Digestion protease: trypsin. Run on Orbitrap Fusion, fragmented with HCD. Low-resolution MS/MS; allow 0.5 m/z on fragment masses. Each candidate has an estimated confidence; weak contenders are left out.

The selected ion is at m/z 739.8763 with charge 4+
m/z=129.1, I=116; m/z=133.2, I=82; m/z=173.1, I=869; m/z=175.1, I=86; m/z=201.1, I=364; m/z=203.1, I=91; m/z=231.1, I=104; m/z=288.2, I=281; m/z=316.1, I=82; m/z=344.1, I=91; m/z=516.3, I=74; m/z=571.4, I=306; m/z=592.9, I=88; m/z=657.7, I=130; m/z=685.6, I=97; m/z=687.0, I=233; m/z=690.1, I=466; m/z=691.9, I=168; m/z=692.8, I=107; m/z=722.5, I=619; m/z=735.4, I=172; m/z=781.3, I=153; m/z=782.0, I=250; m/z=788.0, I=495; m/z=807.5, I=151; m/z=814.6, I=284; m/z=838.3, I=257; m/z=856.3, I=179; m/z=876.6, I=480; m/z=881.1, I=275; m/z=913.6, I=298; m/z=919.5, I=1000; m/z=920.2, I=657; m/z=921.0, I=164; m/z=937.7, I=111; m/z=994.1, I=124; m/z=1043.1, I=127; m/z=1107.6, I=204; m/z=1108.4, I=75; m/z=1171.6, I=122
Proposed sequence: TVEDAVKEMLEHMASTLAQGERIEIR
Probability: 99%
Alternative assignments: none found
Mods: none; Molecular formula: C124H210N36O43S2; Calculated mass: 2955.4794 Da; Precursor error: -1.1 ppm; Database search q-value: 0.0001; Measured neutral mass: 2955.476 Da; Stretches of unproven order: T1-V2, E8-E11, S15-T16, L17-E24
What each peak is:
- 173.1: a2
- 175.1: y1
- 201.1: b2
- 288.2: y2
- 516.3: b5
- 571.4: y15(3+)
- 592.9: y10(2+)
- 687.0: y12(2+)
- 691.9: b12(2+)
- 722.5: y13(2+)
- 735.4: precursor-H2O(4+)
- 788.0: y14(2+)
- 814.6: y21(3+)
- 838.3: y22(3+)
- 856.3: y15(2+)
- 876.6: y23(3+)
- 919.5: y24(3+)
- 1043.1: y18(2+) or b19(2+)
- 1107.6: y19(2+)
- 1171.6: y20(2+)